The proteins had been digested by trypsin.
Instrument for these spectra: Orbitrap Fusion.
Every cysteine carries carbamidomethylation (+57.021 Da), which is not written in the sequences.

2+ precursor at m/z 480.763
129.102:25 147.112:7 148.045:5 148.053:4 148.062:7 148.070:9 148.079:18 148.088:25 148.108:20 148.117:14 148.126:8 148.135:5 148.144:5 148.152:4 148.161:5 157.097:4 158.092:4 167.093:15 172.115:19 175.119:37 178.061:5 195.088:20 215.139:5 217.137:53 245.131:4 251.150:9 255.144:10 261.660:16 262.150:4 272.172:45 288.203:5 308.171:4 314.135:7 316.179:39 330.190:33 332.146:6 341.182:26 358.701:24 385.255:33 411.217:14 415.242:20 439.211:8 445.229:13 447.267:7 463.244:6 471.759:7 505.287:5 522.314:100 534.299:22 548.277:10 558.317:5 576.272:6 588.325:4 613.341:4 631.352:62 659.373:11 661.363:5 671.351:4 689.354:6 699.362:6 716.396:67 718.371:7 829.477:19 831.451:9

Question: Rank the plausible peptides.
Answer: MLGHHLPR (99%)

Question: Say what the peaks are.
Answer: 158.092 is y1-NH3, 167.093 is int GH-CO, 175.119 is y1, 195.088 is int GH, 217.137 is a2, 245.131 is b2, 251.150 is int HL, 255.144 is y2-NH3, 261.660 is y4(2+), 272.172 is y2, 308.171 is int LGH, 330.190 is y5(2+), 332.146 is int GHH, 358.701 is y6(2+), 385.255 is y3, 411.217 is a4, 415.242 is y7(2+), 439.211 is b4, 445.229 is int LGHH, 471.759 is precursor-H2O(2+), 505.287 is y4-NH3, 522.314 is y4, 548.277 is a5, 576.272 is b5, 659.373 is y5, 661.363 is a6, 689.354 is b6, 699.362 is y6-NH3, 716.396 is y6, 829.477 is y7